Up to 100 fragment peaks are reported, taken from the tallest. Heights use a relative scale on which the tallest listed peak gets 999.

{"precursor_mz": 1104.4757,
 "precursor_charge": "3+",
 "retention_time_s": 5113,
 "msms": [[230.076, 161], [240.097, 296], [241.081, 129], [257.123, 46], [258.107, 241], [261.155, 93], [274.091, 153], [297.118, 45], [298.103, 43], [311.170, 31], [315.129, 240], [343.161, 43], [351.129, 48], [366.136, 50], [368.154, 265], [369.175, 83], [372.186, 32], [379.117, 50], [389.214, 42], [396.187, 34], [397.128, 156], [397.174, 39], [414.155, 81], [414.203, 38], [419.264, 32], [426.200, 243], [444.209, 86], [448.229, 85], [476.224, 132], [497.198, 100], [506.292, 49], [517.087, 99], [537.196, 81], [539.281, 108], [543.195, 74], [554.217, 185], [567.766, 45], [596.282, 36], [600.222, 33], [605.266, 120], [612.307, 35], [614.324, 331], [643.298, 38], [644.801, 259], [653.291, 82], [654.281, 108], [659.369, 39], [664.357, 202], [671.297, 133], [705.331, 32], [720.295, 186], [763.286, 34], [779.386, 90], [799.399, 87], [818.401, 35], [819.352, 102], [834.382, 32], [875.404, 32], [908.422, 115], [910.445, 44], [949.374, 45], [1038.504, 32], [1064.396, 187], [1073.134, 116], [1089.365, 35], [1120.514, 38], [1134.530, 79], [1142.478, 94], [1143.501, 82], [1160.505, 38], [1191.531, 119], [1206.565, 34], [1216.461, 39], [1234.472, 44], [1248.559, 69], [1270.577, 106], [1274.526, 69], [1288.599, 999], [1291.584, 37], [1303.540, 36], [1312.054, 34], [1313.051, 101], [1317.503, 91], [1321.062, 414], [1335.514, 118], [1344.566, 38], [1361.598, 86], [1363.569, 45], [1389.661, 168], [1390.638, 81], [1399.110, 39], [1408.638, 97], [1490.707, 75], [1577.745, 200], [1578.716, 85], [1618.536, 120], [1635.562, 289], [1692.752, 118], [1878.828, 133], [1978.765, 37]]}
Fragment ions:
ion	m/z
b2-H2O+	240.097
b2-NH3+	241.081
QQ internal	257.123
b2+	258.107
QEG-H2O internal	297.118
VPN internal	311.170
QEG internal	315.129
b3-H2O+	368.154
y4+	419.264
b4-H2O+	497.198
y5+	506.292
b5-H2O+	554.217
y11++	567.766
y12++	596.282
PNSDEG internal	600.222
y13++	644.801
b6-H2O+	653.291
b6-NH3+	654.281
y7+	664.357
b6+	671.297
y8+	779.386
y9+	908.422
y11+	1134.530
y12+	1191.531
y13-H2O+	1270.577
y13+	1288.599
y25-H2O++	1312.054
y25++	1321.062
y26-H2O++	1361.598
y14+	1389.661
y27++	1399.110
y15+	1490.707
y16+	1577.745
y17+	1692.752
y18+	1878.828
Proposed peptide: EQQEGVPNSDEGYWDSTTPGPEEDSASSGKK
Assignment confidence: 99%
Mods: none
Precursor error: +0.9 ppm
Explained intensity: 50%
Cleavages seen: 16 of 30
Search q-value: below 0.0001

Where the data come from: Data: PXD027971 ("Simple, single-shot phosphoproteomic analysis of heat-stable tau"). The study's record names Macaca mulatta and Rattus norvegicus. Recorded for this sample: material: dorsolateral prefrontal cortex; time: 19.5 years of age; age group: aged, low tau phosphorylation; extract: heat-stable fraction, TiO2 phosphopeptide enrichment. Cleavage enzyme: trypsin. The spectra were recorded on Q Exactive.